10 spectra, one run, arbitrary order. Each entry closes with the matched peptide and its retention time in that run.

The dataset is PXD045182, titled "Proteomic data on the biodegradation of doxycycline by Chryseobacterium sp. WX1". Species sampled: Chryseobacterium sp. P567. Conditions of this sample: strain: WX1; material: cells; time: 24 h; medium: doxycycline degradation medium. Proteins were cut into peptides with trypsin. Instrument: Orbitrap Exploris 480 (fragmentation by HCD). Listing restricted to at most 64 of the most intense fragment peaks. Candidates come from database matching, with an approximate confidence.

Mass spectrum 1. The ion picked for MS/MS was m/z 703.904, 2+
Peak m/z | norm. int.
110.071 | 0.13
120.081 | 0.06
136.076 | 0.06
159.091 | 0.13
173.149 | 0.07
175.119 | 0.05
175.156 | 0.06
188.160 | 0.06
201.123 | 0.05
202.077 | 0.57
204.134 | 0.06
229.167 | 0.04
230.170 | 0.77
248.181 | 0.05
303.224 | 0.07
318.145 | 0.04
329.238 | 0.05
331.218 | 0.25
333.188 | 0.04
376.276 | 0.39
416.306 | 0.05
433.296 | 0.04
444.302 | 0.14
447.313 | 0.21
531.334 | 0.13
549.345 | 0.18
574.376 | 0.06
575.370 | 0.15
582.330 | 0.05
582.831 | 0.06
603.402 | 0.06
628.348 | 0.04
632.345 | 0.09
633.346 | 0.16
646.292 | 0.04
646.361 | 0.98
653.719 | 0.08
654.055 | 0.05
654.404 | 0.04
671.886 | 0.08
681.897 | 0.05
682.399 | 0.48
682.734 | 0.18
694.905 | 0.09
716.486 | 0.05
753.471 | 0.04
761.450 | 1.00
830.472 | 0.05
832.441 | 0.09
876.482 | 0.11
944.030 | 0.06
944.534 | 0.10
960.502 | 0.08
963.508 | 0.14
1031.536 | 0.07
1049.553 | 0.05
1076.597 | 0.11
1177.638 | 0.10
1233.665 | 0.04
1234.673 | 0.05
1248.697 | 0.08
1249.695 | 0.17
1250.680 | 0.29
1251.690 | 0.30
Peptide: [+229.1629]-TLSN[+0.9840]WQAK[+229.1629]
P(correct): 99%
Also possible: n/a
Annotated peaks: 159.091 [immonium W] | 201.123 [internal LS] | 230.170 [tag ion] | 303.224 [a1] | 331.218 [b1] | 376.276 [y1] | 416.306 [a2] | 444.302 [b2] | 447.313 [y2] | 531.334 [b3] | 575.370 [y3] | 628.348 [b4-H2O] | 646.361 [b4] | 694.905 [precursor-H2O 2+] | 761.450 [y4] | 832.441 [b5] | 876.482 [y5] | 960.502 [b6] | 963.508 [y6] | 1031.536 [b7] | 1076.597 [y7]
tR = 28.5 min

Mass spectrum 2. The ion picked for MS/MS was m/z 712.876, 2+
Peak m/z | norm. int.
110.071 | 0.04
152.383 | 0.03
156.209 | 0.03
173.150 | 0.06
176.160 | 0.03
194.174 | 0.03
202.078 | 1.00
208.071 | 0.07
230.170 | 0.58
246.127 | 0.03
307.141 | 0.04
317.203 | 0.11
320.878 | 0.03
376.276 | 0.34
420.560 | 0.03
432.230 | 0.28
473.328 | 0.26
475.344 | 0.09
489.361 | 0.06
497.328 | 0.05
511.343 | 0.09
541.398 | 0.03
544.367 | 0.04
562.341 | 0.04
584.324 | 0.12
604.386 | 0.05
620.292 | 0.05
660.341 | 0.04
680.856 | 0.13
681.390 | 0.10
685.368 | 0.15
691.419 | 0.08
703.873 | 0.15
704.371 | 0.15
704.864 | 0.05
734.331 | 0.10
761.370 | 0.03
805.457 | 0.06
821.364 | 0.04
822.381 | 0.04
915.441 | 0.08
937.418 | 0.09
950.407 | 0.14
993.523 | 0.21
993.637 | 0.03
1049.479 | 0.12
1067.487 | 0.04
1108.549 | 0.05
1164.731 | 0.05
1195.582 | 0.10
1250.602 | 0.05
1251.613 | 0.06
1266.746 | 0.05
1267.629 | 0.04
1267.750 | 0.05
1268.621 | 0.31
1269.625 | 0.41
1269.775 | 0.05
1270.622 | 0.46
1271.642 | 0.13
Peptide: [+229.1629]-SDGMNSEVK[+229.1629]
P(correct): 99%
Also possible: n/a
Annotated peaks: 230.170 [tag ion] | 317.203 [b1] | 376.276 [y1] | 432.230 [b2] | 475.344 [y2] | 604.386 [y3] | 620.292 [b4] | 691.419 [y4] | 703.873 [precursor-H2O 2+] | 704.371 [precursor-NH3 2+] | 734.331 [b5] | 805.457 [y5] | 821.364 [b6] | 950.407 [b7] | 993.523 [y7] | 1049.479 [b8] | 1108.549 [y8]
tR = 17.5 min

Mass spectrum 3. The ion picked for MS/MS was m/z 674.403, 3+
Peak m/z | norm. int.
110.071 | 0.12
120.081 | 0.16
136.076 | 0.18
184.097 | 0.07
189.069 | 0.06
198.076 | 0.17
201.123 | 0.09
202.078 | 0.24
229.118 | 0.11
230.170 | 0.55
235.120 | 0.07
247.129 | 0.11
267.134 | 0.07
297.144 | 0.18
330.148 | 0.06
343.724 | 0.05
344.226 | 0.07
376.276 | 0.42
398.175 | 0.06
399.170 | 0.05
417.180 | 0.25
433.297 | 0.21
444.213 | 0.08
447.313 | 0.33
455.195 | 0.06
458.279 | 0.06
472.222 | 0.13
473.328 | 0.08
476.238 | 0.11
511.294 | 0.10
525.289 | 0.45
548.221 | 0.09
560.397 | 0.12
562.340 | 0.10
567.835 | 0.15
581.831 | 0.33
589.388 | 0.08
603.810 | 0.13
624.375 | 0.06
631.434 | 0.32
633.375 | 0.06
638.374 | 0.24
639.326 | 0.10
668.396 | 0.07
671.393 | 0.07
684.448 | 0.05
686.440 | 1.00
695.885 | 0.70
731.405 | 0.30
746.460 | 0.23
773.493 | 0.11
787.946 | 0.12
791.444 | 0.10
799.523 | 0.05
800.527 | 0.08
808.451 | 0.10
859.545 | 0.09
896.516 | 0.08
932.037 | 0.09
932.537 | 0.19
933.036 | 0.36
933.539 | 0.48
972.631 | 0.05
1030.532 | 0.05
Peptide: [+229.1629]-MN[+0.9840]K[+229.1629]SELIDAIAK[+229.1629]
P(correct): 95%
Also possible: n/a
Annotated peaks: 230.170 [tag ion] | 376.276 [y1] | 447.313 [y2] | 476.238 [b2] | 525.289 [b5 2+] | 560.397 [y3] | 581.831 [b6 2+] | 631.434 [y4] | 638.374 [b7 2+] | 668.396 [precursor-H2O 3+] | 695.885 [b8 2+] | 731.405 [b9 2+] | 746.460 [y5] | 787.946 [b10 2+] | 859.545 [y6] | 972.631 [y7]
tR = 38.6 min

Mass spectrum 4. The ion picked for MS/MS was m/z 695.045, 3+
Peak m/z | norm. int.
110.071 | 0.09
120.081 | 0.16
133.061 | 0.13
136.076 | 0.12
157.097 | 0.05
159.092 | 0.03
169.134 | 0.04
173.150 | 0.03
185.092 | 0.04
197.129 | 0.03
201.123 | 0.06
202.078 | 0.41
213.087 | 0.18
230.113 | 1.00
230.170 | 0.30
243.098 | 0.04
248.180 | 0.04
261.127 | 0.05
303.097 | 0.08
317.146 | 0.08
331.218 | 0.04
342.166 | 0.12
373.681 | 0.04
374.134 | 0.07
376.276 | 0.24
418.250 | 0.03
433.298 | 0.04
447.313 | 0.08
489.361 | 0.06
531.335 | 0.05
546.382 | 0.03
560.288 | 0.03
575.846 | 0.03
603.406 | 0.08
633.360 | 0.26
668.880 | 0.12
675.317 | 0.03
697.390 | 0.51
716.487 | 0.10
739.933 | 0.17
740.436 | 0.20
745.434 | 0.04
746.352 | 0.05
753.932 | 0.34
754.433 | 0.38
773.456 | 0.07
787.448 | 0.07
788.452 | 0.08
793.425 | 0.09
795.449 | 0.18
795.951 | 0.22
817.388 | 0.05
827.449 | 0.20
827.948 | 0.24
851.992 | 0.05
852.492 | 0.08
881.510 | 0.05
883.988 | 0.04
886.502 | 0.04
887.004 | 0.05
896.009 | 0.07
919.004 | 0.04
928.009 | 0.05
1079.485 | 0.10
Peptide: [+229.1629]-TSIFDK[+229.1629]DAGIM[+15.9949]LSPN
P(correct): 99%
Also possible: n/a
Annotated peaks: 120.081 [immonium F] | 133.061 [y1] | 157.097 [internal SP-CO] | 185.092 [internal SP] | 201.123 [internal SI] | 213.087 [y2-NH3] | 230.113 [y2] | 230.170 [tag ion] | 261.127 [internal IM[+15.9949]] | 317.146 [y3] | 331.218 [b1] | 418.250 [b2] | 531.335 [b3] | 575.846 [b6 2+] | 633.360 [b7 2+] | 668.880 [b8 2+] | 697.390 [b9 2+] | 753.932 [b10 2+] | 754.433 [b10 2+ isotope] | 793.425 [b5] | 827.449 [b11 2+] | 827.948 [b11 2+ isotope] | 883.988 [b12 2+]
tR = 36.5 min

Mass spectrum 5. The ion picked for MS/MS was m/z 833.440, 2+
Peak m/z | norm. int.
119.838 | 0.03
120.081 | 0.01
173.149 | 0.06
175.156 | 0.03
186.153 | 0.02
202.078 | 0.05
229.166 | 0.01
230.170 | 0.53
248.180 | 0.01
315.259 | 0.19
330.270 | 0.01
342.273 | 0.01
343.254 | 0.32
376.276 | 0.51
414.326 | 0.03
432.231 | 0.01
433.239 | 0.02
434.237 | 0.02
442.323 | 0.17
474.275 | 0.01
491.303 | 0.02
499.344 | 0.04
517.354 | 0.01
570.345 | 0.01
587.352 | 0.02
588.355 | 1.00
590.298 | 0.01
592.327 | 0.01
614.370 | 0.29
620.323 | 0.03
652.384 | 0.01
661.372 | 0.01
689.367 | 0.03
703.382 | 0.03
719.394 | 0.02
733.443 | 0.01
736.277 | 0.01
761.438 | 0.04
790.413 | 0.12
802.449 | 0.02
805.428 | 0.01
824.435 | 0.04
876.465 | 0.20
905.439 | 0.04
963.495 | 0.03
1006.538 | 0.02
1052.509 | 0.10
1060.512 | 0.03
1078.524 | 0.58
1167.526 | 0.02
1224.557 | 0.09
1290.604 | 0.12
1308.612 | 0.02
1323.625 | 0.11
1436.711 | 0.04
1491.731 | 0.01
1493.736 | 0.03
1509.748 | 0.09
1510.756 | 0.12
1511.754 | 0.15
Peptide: [+229.1629]-IVGDFDSDPN[+0.9840]K[+229.1629]
P(correct): 99%
Also possible: n/a
Annotated peaks: 120.081 [immonium F] | 230.170 [tag ion] | 315.259 [a1] | 343.254 [b1] | 376.276 [y1] | 414.326 [a2] | 442.323 [b2] | 474.275 [y2-NH3] | 491.303 [y2] | 499.344 [b3] | 570.345 [y3-H2O] | 588.355 [y3] | 614.370 [b4] | 703.382 [y4] | 733.443 [a5] | 761.438 [b5] | 790.413 [y5] | 824.435 [precursor-H2O 2+] | 876.465 [b6] | 905.439 [y6] | 963.495 [b7] | 1052.509 [y7] | 1060.512 [b8-H2O] | 1078.524 [b8] | 1167.526 [y8] | 1224.557 [y9] | 1290.604 [b10] | 1323.625 [y10]
tR = 30.8 min

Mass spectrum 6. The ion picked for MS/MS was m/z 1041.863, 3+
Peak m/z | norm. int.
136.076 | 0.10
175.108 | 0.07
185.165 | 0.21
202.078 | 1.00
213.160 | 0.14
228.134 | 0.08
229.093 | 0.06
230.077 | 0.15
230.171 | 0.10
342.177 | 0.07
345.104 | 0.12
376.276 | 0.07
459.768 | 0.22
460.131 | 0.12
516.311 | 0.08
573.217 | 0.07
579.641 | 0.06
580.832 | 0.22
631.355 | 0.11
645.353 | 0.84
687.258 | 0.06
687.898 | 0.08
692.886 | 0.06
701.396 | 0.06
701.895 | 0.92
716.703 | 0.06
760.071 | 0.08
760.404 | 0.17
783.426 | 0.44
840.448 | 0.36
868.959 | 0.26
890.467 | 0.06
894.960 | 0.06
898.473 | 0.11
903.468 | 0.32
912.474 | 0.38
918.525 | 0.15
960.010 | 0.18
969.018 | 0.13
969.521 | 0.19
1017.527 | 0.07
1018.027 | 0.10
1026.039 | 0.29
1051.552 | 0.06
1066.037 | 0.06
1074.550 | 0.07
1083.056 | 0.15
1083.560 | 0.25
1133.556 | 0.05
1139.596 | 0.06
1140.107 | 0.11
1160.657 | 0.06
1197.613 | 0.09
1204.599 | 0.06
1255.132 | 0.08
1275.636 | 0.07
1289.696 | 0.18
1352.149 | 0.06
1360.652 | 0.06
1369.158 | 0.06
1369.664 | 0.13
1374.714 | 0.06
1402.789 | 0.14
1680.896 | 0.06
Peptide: [+229.1629]-EK[+229.1629]SDLEEIYNGSLNNLDDNDVLVG
P(correct): 99%
Also possible: n/a
Annotated peaks: 136.076 [immonium Y] | 175.108 [y2] | 185.165 [internal VL-CO] | 213.160 [internal VL] | 228.134 [internal LN] | 229.093 [internal NN] | 230.077 [internal DN] | 230.171 [tag ion] | 342.177 [internal LNN] | 345.104 [internal DDN] | 459.768 [b4 2+] | 460.131 [internal DDND] | 516.311 [b5 2+] | 580.832 [b6 2+] | 645.353 [b7 2+] | 692.886 [b8-H2O 2+] | 701.895 [b8 2+] | 783.426 [b9 2+] | 840.448 [b10 2+] | 868.959 [b11 2+] | 903.468 [b12-H2O 2+] | 912.474 [b12 2+] | 918.525 [b4] | 960.010 [b13-H2O 2+] | 969.018 [b13 2+] | 969.521 [b13 2+ isotope] | 1017.527 [b14-NH3 2+] | 1018.027 [b14-NH3 2+ isotope] | 1026.039 [b14 2+] | 1074.550 [b15-NH3 2+] | 1083.056 [b15 2+] | 1083.560 [b15 2+ isotope] | 1139.596 [b16 2+] | 1140.107 [b16 2+ isotope] | 1160.657 [b6] | 1289.696 [b7] | 1360.652 [b20-NH3 2+] | 1369.158 [b20 2+] | 1369.664 [y13-H2O] | 1402.789 [b8]
tR = 40.2 min

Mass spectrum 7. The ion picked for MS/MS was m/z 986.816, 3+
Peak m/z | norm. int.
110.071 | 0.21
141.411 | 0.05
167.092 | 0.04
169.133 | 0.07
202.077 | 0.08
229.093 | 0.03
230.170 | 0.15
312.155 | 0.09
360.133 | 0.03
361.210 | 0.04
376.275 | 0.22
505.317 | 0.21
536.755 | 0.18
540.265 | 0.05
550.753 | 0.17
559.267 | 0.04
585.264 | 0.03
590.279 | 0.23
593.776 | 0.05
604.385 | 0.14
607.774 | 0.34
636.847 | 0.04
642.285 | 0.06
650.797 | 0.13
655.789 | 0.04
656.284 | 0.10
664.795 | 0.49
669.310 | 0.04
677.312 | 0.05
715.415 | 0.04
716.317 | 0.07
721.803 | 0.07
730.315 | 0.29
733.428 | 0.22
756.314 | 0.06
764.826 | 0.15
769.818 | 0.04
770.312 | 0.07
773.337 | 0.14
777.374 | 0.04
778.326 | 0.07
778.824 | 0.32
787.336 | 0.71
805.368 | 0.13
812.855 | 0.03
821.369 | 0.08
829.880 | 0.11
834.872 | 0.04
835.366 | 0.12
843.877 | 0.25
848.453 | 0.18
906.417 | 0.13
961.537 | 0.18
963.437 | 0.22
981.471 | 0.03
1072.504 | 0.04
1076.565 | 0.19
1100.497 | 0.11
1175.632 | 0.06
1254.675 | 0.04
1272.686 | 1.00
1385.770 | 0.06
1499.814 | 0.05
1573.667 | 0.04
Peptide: [+229.1629]-MNDSQTGH[+15.9949]N[+0.9840]N[+0.9840]LNIPVDLDEVEK[+229.1629]
P(correct): 99%
Also possible: n/a
Annotated peaks: 110.071 [immonium H] | 230.170 [tag ion] | 312.155 [internal PVD] | 361.210 [b1] | 376.275 [y1] | 505.317 [y2] | 540.265 [internal PVDLD] | 590.279 [b3] | 604.385 [y3] | 636.847 [y9 2+] | 669.310 [internal PVDLDE] | 677.312 [b4] | 715.415 [y4-H2O] | 721.803 [b11-NH3 2+] | 730.315 [b11 2+] | 733.428 [y4] | 777.374 [a5] | 778.824 [b12-NH3 2+] | 787.336 [b12 2+] | 805.368 [b5] | 834.872 [b13-H2O 2+] | 835.366 [b13-NH3 2+] | 843.877 [b13 2+] | 848.453 [y5] | 906.417 [b6] | 961.537 [y6] | 963.437 [b7] | 1076.565 [y7] | 1175.632 [y8] | 1254.675 [y9-H2O] | 1272.686 [y9] | 1385.770 [y10] | 1499.814 [y11] | 1573.667 [b12]
tR = 33.7 min

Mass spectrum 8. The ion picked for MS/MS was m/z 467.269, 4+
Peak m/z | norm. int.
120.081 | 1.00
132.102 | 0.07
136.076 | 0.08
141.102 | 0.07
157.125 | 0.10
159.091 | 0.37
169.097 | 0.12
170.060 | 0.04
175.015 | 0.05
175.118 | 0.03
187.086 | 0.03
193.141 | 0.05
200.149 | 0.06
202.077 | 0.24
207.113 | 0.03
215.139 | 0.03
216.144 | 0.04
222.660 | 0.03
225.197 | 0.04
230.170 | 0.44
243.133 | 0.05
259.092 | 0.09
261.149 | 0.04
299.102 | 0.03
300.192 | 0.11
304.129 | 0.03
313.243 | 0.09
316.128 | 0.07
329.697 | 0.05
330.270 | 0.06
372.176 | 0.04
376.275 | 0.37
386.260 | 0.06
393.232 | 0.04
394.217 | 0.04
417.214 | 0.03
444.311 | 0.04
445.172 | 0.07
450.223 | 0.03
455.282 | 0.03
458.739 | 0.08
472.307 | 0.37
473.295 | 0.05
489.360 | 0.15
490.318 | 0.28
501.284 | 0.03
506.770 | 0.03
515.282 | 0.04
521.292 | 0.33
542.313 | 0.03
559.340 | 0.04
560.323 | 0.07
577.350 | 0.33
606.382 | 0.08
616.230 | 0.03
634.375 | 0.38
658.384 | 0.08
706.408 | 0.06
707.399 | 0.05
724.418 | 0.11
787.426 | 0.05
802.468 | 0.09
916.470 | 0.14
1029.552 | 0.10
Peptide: NK[+229.1629]WEELIFSNK[+229.1629]
P(correct): 99%
Also possible: n/a
Annotated peaks: 120.081 [immonium F] | 159.091 [immonium W] | 215.139 [internal EL-CO] | 230.170 [tag ion] | 243.133 [internal EL] | 259.092 [internal EE] | 316.128 [internal WE] | 329.697 [b3 2+] | 372.176 [internal EEL] | 376.275 [y1] | 394.217 [b4 2+] | 444.311 [a2] | 445.172 [internal WEE] | 450.223 [b5-NH3 2+] | 455.282 [b2-NH3] | 458.739 [b5 2+] | 472.307 [b2] | 473.295 [y2-NH3] | 490.318 [y2] | 506.770 [b6-NH3 2+] | 515.282 [b6 2+] | 559.340 [y3-H2O] | 560.323 [y3-NH3] | 577.350 [y3] | 658.384 [b3] | 706.408 [y4-H2O] | 724.418 [y4] | 787.426 [b4] | 916.470 [b5] | 1029.552 [b6]
tR = 38.0 min

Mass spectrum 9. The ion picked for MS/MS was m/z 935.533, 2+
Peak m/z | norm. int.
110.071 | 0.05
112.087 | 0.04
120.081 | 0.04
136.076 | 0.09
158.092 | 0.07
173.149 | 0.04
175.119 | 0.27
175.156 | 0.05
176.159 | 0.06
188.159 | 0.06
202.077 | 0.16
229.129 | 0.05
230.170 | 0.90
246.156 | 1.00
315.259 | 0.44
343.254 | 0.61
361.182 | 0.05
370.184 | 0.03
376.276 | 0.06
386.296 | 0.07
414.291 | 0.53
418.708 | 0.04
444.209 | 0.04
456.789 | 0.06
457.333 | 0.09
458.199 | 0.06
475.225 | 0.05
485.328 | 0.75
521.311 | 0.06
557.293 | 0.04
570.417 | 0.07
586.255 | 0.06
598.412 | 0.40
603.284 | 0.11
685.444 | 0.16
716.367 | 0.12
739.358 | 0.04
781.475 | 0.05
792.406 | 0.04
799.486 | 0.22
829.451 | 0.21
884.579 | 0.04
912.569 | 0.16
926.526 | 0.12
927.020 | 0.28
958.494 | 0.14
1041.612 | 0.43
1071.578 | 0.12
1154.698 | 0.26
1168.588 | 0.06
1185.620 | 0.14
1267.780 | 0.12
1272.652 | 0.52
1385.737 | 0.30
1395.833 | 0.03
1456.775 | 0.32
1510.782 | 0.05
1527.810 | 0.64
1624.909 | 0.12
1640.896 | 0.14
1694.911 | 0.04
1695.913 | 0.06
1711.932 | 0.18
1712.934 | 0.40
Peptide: [+229.1629]-IAAISNLEIIQNDAR
P(correct): 99%
Also possible: n/a
Annotated peaks: 112.087 [immonium R-NH3] | 158.092 [y1-NH3] | 175.119 [y1] | 229.129 [y2-NH3] | 230.170 [tag ion] | 246.156 [y2] | 315.259 [a1] | 343.254 [b1] | 361.182 [y3] | 386.296 [a2] | 414.291 [b2] | 444.209 [internal SNLE] | 457.333 [a3] | 458.199 [y4-NH3] | 475.225 [y4] | 485.328 [b3] | 570.417 [a4] | 586.255 [y5-NH3] | 598.412 [b4] | 603.284 [y5] | 685.444 [b5] | 716.367 [y6] | 781.475 [b6-H2O] | 799.486 [b6] | 829.451 [y7] | 884.579 [a7] | 912.569 [b7] | 926.526 [precursor-H2O 2+] | 927.020 [precursor-NH3 2+] | 958.494 [y8] | 1041.612 [b8] | 1071.578 [y9] | 1154.698 [b9] | 1168.588 [y10-NH3] | 1185.620 [y10] | 1267.780 [b10] | 1272.652 [y11] | 1385.737 [y12] | 1395.833 [b11] | 1456.775 [y13] | 1510.782 [y14-NH3] | 1527.810 [y14] | 1624.909 [b13]
tR = 39.0 min

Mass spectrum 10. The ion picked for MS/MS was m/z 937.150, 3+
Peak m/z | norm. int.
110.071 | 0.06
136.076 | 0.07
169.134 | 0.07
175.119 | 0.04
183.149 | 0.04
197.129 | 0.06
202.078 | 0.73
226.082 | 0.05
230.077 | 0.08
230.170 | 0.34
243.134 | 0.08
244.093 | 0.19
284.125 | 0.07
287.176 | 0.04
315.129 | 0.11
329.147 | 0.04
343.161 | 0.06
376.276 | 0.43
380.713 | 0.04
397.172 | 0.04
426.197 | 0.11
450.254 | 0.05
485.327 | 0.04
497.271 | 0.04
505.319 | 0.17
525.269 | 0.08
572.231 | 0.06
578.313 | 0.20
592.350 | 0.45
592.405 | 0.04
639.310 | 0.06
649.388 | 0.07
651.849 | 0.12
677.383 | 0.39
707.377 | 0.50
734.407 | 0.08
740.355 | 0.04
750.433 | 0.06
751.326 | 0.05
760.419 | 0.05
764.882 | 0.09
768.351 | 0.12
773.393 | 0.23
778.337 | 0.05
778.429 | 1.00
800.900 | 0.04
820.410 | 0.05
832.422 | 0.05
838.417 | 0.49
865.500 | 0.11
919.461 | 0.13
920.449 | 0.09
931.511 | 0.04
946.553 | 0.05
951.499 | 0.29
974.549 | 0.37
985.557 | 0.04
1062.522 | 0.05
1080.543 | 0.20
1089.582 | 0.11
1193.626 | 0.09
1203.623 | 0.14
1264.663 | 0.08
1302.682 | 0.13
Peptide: [+229.1629]-GYQVTPVN[+0.9840]NVNEALELMDSEK[+229.1629]
P(correct): 95%
Also possible: [+229.1629]-GYQVTPVNN[+0.9840]VNEALELMDSEK[+229.1629] (5%)
Annotated peaks (top candidate): 136.076 [immonium Y] | 169.134 [internal PV-CO] | 197.129 [internal PV] | 226.082 [internal NE-H2O] | 230.077 [internal N[+0.9840]N] | 230.170 [tag ion] | 243.134 [internal LE] | 244.093 [internal NE] | 315.129 [internal NEA] | 329.147 [internal VN[+0.9840]N] | 343.161 [internal VNE] | 376.276 [y1] | 426.197 [internal PVN[+0.9840]N] | 450.254 [b2] | 505.319 [y2] | 525.269 [internal PVN[+0.9840]NV] | 578.313 [b3] | 592.350 [y3] | 639.310 [internal PVN[+0.9840]NVN] | 649.388 [a4] | 677.383 [b4] | 707.377 [y4] | 750.433 [a5] | 760.419 [b5-H2O] | 778.429 [b5] | 820.410 [y5-H2O] | 838.417 [y5] | 946.553 [a7] | 951.499 [y6] | 974.549 [b7] | 1080.543 [y7] | 1089.582 [b8] | 1193.626 [y8] | 1203.623 [b9] | 1264.663 [y9] | 1302.682 [b10]
tR = 41.6 min